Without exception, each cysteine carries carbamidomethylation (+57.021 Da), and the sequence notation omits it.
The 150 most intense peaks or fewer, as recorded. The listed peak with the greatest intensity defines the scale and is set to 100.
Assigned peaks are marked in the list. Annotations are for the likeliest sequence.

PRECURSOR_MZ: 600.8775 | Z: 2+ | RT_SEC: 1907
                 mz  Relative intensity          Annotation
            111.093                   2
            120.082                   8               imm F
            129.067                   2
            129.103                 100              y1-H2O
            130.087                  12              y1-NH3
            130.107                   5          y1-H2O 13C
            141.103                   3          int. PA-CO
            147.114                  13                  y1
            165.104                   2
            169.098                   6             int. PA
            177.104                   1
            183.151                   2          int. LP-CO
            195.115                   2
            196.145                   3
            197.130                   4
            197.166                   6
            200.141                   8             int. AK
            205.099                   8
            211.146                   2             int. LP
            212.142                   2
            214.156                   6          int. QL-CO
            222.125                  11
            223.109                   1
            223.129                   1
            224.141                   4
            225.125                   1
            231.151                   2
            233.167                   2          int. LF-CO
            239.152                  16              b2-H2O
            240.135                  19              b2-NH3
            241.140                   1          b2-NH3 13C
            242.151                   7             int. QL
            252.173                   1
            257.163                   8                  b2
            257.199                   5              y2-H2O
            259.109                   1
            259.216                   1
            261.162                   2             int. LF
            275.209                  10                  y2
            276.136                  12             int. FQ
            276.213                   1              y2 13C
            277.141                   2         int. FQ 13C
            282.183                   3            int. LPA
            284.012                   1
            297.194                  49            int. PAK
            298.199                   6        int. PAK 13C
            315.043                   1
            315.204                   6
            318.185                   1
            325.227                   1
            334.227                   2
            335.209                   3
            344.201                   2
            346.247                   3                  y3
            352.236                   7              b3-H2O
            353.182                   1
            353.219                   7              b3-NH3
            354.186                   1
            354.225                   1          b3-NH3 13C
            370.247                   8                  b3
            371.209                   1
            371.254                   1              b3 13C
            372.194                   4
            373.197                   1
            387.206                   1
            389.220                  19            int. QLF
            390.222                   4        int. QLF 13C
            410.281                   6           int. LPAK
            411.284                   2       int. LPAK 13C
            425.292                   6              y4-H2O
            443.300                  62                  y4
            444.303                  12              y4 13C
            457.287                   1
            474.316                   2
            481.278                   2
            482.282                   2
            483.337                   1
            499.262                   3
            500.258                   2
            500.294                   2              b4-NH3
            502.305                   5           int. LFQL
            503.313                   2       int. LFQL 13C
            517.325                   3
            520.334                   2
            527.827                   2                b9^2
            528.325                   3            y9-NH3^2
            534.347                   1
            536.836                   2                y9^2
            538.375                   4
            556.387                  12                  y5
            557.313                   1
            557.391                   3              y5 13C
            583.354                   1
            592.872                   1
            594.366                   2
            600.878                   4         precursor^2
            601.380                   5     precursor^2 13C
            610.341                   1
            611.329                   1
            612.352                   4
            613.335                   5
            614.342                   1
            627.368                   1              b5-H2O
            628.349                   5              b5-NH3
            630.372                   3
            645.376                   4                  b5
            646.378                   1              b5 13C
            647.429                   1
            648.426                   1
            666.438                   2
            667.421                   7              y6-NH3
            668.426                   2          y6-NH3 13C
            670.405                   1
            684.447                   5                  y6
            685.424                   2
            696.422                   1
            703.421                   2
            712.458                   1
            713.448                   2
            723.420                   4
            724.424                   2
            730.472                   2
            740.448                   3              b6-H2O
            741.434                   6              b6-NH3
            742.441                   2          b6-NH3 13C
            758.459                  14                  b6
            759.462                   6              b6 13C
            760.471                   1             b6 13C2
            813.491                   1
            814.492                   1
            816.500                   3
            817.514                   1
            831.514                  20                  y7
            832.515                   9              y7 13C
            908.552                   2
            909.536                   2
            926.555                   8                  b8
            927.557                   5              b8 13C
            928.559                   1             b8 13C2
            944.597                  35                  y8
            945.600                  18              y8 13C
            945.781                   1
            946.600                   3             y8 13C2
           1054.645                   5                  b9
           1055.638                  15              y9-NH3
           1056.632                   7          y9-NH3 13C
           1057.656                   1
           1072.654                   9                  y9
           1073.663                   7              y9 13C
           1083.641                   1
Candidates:
#1 KQLFQLPAKK	99%
PTMs: none; Molecular formula: C57H97N15O13; Explained intensity: 82%; Bond coverage: 9 of 9; From protein: Mortality factor 4-like protein 2 (MORF4L2, Q15014); Protein positions: 144-153; Taxon: Homo sapiens; Residues whose order the peaks leave open: none

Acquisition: Derived from Homo sapiens. Fragmented by HCD.